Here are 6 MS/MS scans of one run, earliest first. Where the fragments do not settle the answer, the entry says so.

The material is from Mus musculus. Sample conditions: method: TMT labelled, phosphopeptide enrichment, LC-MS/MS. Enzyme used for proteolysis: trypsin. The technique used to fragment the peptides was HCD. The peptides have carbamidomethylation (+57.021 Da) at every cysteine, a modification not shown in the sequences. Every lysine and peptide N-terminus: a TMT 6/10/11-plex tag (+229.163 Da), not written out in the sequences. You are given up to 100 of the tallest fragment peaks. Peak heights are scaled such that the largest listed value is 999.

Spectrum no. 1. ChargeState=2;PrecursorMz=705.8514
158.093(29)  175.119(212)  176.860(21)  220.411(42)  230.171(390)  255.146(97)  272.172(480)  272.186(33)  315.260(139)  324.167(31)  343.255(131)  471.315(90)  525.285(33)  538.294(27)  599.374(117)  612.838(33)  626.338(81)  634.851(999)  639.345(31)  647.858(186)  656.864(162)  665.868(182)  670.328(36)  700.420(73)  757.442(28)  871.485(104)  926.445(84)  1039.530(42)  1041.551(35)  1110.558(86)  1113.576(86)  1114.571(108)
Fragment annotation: 158.093 (y1-NH3), 175.119 (y1), 230.171 (whole tag), 255.146 (y2-NH3), 272.172 (y2), 315.260 (a1), 343.255 (b1), 471.315 (b2), 599.374 (b3), 656.864 (precursor-H3PO4++), 700.420 (b4), 757.442 (b5), 871.485 (b6), 1041.551 (b8-H3PO4)
Peptide candidates:
#1 IQQTGNTS(+79.97)PR	98%
Precursor error: +1.1 ppm; Order not fixed by the main ion series: T7-S8

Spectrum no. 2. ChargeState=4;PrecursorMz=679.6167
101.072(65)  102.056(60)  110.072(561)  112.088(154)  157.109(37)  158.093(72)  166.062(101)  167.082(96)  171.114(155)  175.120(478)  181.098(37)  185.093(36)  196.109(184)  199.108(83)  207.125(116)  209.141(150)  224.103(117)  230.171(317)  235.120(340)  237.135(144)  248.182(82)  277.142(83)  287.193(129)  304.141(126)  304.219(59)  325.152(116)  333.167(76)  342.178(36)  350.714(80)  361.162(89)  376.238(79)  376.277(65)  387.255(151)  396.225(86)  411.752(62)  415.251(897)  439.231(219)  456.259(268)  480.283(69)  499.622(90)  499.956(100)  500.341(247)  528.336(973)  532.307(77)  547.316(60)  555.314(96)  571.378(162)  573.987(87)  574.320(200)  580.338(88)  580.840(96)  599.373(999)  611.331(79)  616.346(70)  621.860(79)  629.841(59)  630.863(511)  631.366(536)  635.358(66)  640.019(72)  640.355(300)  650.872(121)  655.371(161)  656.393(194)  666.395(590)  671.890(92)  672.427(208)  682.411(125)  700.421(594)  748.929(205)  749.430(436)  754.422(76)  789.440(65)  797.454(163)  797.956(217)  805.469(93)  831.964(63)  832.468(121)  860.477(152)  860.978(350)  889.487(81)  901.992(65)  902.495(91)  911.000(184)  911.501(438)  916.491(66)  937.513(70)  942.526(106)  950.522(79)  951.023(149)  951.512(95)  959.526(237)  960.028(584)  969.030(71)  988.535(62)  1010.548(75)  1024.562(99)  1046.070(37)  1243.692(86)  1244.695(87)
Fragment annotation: 101.072 (immonium Q), 110.072 (immonium H), 112.088 (immonium R-NH3), 157.109 (y1-H2O), 158.093 (y1-NH3), 167.082 (internal-PS-H2O), 171.114 (internal-TP-CO), 175.120 (y1), 181.098 (internal-TP-H2O), 185.093 (internal-PS), 199.108 (internal-TP), 207.125 (internal-PH-CO), 209.141 (internal-HV-CO), 230.171 (whole tag), 235.120 (internal-PH), 237.135 (internal-HV), 287.193 (b1), 342.178 (y3-NH3), 387.255 (a2), 411.752 (y7++), 415.251 (b2), 439.231 (y4-NH3), 456.259 (y4), 480.283 (y8++), 499.622 (y13+++), 499.956 (y13+++ iso1), 500.341 (a3), 528.336 (b3), 571.378 (a4), 580.338 (y10++), 580.840 (y10++ iso1), 599.373 (b4), 621.860 (y11-H2O++), 629.841 (b11-H3PO4++), 630.863 (y11++), 631.366 (y11++ iso1), 666.395 (y6), 671.890 (y12-NH3++), 672.427 (a5), 682.411 (b5-H2O), 700.421 (b5), 748.929 (y13++), 797.454 (y14++), 797.956 (y14++ iso1), 805.469 (y7-NH3), 831.964 (y15-H3PO4++), 832.468 (y15-H3PO4++ iso1), 860.477 (y16-H3PO4++), 911.000 (y17-H3PO4++), 942.526 (y8-NH3), 959.526 (y18-H3PO4++), 1024.562 (b9-H3PO4), 1243.692 (y11-NH3), 1244.695 (y11-NH3 iso1)
Peptide candidates:
#1 GQLATPTGS(+79.97)PHVTTVHRPLPPSR	98%
Precursor error: +5.8 ppm; Protein match: Phosphatase and actin regulator 3 (Phactr3, Q8BYK5); Order not fixed by the main ion series: P6-S9, H11-V12, T14-V15, P18-L19, P20-S22

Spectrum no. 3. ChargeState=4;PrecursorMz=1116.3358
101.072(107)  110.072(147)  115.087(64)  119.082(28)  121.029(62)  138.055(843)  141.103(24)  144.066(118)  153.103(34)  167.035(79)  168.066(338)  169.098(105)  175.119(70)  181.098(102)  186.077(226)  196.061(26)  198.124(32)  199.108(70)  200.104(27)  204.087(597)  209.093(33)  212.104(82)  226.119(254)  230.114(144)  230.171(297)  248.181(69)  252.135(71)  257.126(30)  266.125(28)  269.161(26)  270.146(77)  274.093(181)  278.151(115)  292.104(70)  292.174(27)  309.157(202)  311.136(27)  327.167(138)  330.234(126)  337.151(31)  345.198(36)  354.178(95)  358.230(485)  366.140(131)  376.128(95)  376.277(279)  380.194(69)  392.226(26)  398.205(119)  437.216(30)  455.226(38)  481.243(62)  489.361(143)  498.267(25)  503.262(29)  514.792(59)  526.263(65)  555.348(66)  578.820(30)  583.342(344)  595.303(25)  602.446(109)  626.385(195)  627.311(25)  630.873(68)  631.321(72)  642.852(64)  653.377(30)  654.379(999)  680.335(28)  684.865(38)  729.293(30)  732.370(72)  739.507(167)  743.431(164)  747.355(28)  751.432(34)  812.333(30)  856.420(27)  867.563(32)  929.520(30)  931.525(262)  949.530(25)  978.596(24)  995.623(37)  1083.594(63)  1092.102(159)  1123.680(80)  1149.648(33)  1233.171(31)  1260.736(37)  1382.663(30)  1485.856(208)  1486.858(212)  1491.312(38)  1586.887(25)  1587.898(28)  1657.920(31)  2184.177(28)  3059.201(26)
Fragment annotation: 101.072 (immonium Q), 110.072 (immonium H), 230.171 (whole tag), 252.135 (internal-TPA-H2O), 270.146 (internal-TPA), 309.157 (internal-QTP-H2O), 327.167 (internal-QTP), 330.234 (a1), 354.178 (internal-PQQ), 358.230 (b1), 376.128 (internal-PPT(+79.97)), 376.277 (y1), 398.205 (internal-QTPA), 455.226 (internal-PQQT), 489.361 (y2), 526.263 (internal-PTQAQ), 555.348 (a3), 583.342 (b3), 602.446 (y3), 626.385 (a4), 627.311 (internal-PATQTQ), 630.873 (y8++), 654.379 (b4), 729.293 (internal-PPT(+79.97)PQQ), 739.507 (y4), 743.431 (y10++), 747.355 (internal-PQHQQQ), 751.432 (b5), 867.563 (y5), 931.525 (b7-H3PO4), 978.596 (y6-NH3), 995.623 (y6), 1083.594 (y17-NH3++), 1092.102 (y17++), 1123.680 (y7), 1260.736 (y8), 1382.663 (b10), 1485.856 (y10), 1486.858 (y10 iso1)
Peptide candidates:
#1 QPQAPPT(+79.97)PQQTPATQTQGLPTQAQATPQHQQQHLLK	98%
Precursor error: +4.1 ppm; Protein match: AP2-associated protein kinase 1 (Aak1, Q3UHJ0); Order not fixed by the main ion series: P2-Q3, P6-Q10, T11-L19, P20-T26, P27-Q28

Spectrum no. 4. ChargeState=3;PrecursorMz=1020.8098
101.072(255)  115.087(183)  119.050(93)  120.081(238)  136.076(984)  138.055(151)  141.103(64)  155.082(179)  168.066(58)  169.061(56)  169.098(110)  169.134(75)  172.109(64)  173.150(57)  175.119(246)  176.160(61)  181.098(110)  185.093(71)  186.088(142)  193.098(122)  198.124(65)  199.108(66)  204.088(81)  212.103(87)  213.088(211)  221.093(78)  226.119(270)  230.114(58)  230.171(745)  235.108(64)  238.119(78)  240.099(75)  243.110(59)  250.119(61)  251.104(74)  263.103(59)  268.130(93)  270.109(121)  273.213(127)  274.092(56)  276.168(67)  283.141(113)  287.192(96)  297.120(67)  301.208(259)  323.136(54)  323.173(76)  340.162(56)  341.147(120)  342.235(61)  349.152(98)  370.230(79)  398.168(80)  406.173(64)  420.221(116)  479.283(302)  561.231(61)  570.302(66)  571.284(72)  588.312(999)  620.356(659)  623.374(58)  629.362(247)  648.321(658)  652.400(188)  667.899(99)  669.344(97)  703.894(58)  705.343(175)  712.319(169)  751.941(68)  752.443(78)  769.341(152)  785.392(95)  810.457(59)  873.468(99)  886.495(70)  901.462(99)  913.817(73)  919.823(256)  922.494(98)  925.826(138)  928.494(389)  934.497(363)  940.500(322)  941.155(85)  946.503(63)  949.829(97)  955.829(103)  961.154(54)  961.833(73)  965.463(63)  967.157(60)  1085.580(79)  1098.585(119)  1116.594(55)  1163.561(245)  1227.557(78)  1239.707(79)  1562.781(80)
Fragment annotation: 120.081 (immonium F), 136.076 (immonium Y), 175.119 (y1), 226.119 (internal-PAG), 230.171 (whole tag), 270.109 (internal-DGP), 276.168 (y2), 287.192 (b1), 370.230 (b2-CH4SO), 420.221 (y4), 570.302 (y6-H2O), 571.284 (y6-NH3), 588.312 (y6), 620.356 (y11-H3PO4++), 648.321 (b4-CH4SO), 669.344 (y11++), 705.343 (b5-CH4SO), 712.319 (b4), 769.341 (b5), 785.392 (y9-H3PO4), 901.462 (b7-CH4SO), 965.463 (b7), 1163.561 (b9-CH4SO), 1227.557 (b9), 1239.707 (y11-H3PO4)
Peptide candidates:
#1 GM(+15.99)YDGPVFDLTTT(+79.97)PKGGT(+79.97)PAGSTR	70%
#2 GM(+15.99)YDGPVFDLTT(+79.97)TPKGGT(+79.97)PAGSTR	10%
#3 GM(+15.99)YDGPVFDLT(+79.97)TTPKGGT(+79.97)PAGSTR	10%
Protein match: Dihydropyrimidinase-related protein 3 (Dpysl3, Q62188)

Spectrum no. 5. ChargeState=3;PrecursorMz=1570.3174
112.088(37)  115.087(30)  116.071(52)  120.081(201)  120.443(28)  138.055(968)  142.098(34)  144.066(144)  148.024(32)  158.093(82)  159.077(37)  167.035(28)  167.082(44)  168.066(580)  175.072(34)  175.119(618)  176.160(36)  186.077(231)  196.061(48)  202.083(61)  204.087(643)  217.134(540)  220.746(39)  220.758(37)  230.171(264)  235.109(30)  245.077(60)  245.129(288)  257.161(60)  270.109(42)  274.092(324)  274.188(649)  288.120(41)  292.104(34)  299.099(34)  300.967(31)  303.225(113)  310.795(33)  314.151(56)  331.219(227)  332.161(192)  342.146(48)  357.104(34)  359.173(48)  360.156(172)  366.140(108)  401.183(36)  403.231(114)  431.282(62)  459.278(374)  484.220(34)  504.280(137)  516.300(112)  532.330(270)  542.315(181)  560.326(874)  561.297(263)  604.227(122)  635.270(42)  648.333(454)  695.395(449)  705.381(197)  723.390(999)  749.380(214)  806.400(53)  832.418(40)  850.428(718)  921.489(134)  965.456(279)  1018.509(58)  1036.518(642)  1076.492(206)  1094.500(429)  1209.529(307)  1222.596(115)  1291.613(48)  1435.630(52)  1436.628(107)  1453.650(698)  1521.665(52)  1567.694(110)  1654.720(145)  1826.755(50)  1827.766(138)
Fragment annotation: 112.088 (immonium R-NH3), 120.081 (immonium F), 158.093 (y1-NH3), 159.077 (internal-GT), 175.072 (internal-SS), 175.119 (y1), 202.083 (internal-SN), 217.134 (internal-PF-CO), 230.171 (whole tag), 235.109 (internal-FS), 245.077 (internal-DE), 245.129 (internal-PF), 257.161 (y2-NH3), 270.109 (internal-TDA-H2O), 274.188 (y2), 288.120 (internal-TDA), 303.225 (a1), 314.151 (internal-PFS-H2O), 331.219 (b1), 332.161 (internal-PFS), 359.173 (internal-NPF), 360.156 (internal-PFD), 403.231 (y3), 431.282 (a2), 459.278 (b2), 504.280 (y4), 532.330 (a3), 542.315 (b3-H2O), 560.326 (b3), 561.297 (y5), 604.227 (internal-PFDED), 635.270 (internal-PFSSTD), 648.333 (y6), 695.395 (a4), 705.381 (b4-H2O), 723.390 (b4), 749.380 (y7), 832.418 (y8-H2O), 850.428 (y8), 921.489 (b6), 965.456 (y9), 1018.509 (b7-H2O), 1036.518 (b7), 1076.492 (y10-H2O), 1094.500 (y10), 1209.529 (y11), 1222.596 (b8), 1291.613 (b9-H3PO4), 1435.630 (y13-H2O), 1436.628 (y13-NH3), 1453.650 (y13), 1521.665 (b11-H3PO4), 1567.694 (y14), 1654.720 (y15)
Peptide candidates:
#1 TQTYPTDWS(+79.97)DDESNNPFSSTDANGDSNPFDEDTTSGTEVR	75%
#2 TQTYPTDWSDDES(+79.97)NNPFSSTDANGDSNPFDEDTTSGTEVR	10%
#3 TQTYPTDWSDDESNNPFS(+79.97)STDANGDSNPFDEDTTSGTEVR	5%
#4 TQTYPTDWSDDESNNPFSS(+79.97)TDANGDSNPFDEDTTSGTEVR	5%
Protein match: Protein kinase C and casein kinase substrate in neurons protein 2 (Pacsin2, Q9WVE8)

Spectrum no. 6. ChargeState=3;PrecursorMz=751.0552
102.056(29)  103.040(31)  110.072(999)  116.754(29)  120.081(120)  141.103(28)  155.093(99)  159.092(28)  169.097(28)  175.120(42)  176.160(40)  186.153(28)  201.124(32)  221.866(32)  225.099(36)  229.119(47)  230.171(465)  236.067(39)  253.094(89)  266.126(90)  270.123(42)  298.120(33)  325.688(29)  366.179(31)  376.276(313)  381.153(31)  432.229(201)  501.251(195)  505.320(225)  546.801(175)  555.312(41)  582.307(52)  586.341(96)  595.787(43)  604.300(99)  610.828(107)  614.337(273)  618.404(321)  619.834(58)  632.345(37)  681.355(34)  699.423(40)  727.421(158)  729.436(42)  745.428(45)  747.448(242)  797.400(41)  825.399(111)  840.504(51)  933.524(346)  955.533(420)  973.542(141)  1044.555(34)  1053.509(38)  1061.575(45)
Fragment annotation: 102.056 (immonium E), 110.072 (immonium H), 159.092 (immonium W), 201.124 (internal-LD-CO), 225.099 (internal-DH-CO), 229.119 (internal-LD), 230.171 (whole tag), 253.094 (internal-DH), 266.126 (internal-HQ), 366.179 (internal-LDH), 376.276 (y1), 381.153 (internal-DHQ), 432.229 (b2), 501.251 (b3-H3PO4), 505.320 (y2), 546.801 (b8-H3PO4++), 595.787 (b8++), 610.828 (b9-H3PO4++), 614.337 (b4-H3PO4), 618.404 (y3), 727.421 (b5-H3PO4), 729.436 (y4-H2O), 747.448 (y4), 797.400 (a5), 825.399 (b5), 840.504 (b6-H3PO4), 933.524 (y5), 955.533 (b7-H3PO4), 1044.555 (y6-NH3), 1053.509 (b7), 1061.575 (y6)
Peptide candidates:
#1 SDS(+79.97)LILDHQWELEK	95%
Precursor error: +4.4 ppm; Protein match: Kinesin-like protein KIF1A (Kif1a, P33173); Order not fixed by the main ion series: S1-D2, S3-I5, L6-D7